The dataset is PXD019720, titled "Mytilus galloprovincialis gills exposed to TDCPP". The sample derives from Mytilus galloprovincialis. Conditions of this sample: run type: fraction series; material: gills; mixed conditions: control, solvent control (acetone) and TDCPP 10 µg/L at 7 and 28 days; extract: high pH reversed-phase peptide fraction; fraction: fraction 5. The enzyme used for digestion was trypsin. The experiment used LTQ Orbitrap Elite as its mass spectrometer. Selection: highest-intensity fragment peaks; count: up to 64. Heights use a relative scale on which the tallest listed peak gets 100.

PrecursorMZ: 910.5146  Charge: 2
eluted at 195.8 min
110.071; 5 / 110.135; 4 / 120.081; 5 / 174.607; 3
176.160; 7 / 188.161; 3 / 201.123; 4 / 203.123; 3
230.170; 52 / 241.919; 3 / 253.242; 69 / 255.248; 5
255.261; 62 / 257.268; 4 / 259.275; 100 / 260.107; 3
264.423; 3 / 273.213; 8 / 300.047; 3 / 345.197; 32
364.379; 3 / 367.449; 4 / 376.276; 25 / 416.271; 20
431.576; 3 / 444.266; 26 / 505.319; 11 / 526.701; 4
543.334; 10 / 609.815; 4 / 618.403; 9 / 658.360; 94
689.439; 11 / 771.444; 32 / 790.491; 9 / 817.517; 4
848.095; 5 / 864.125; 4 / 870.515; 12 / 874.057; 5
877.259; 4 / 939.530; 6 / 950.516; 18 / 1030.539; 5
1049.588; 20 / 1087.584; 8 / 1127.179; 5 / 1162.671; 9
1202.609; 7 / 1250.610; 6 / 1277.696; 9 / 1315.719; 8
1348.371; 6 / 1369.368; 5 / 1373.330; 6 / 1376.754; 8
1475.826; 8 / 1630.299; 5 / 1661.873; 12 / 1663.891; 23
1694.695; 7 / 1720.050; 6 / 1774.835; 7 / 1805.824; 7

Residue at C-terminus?
Lysine, symbol K.

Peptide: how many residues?
A total of 12 residues.

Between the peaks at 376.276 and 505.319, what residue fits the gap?
A gap of 129.043 fits glutamate (E), residue mass 129.043.

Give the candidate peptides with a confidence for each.
(tmt)-DVVDIVC(cam)TALEK(tmt)
Probability: 99%
Also possible: none in contention

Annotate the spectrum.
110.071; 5 none / 110.135; 4 none / 120.081; 5 none / 174.607; 3 none
176.160; 7 none / 188.161; 3 none / 201.123; 4 none / 203.123; 3 none
230.170; 52 tag ion / 241.919; 3 none / 253.242; 69 none / 255.248; 5 none
255.261; 62 none / 257.268; 4 none / 259.275; 100 none / 260.107; 3 VC(cam) internal
264.423; 3 none / 273.213; 8 none / 300.047; 3 none / 345.197; 32 b1
364.379; 3 none / 367.449; 4 none / 376.276; 25 y1 / 416.271; 20 a2
431.576; 3 none / 444.266; 26 b2 / 505.319; 11 y2 / 526.701; 4 none
543.334; 10 b3 / 609.815; 4 none / 618.403; 9 y3 / 658.360; 94 b4
689.439; 11 y4 / 771.444; 32 b5 / 790.491; 9 y5 / 817.517; 4 none
848.095; 5 none / 864.125; 4 none / 870.515; 12 b6 / 874.057; 5 none
877.259; 4 none / 939.530; 6 none / 950.516; 18 y6 / 1030.539; 5 b7
1049.588; 20 y7 / 1087.584; 8 none / 1127.179; 5 none / 1162.671; 9 y8
1202.609; 7 none / 1250.610; 6 none / 1277.696; 9 y9 / 1315.719; 8 b10
1348.371; 6 none / 1369.368; 5 none / 1373.330; 6 none / 1376.754; 8 y10
1475.826; 8 y11 / 1630.299; 5 none / 1661.873; 12 none / 1663.891; 23 none
1694.695; 7 none / 1720.050; 6 none / 1774.835; 7 none / 1805.824; 7 none

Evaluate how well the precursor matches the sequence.
m/z (calc) = 910.5156; error = -1.1 ppm.

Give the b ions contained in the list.
b1, b2, b3, b4, b5, b6, b7 and b10.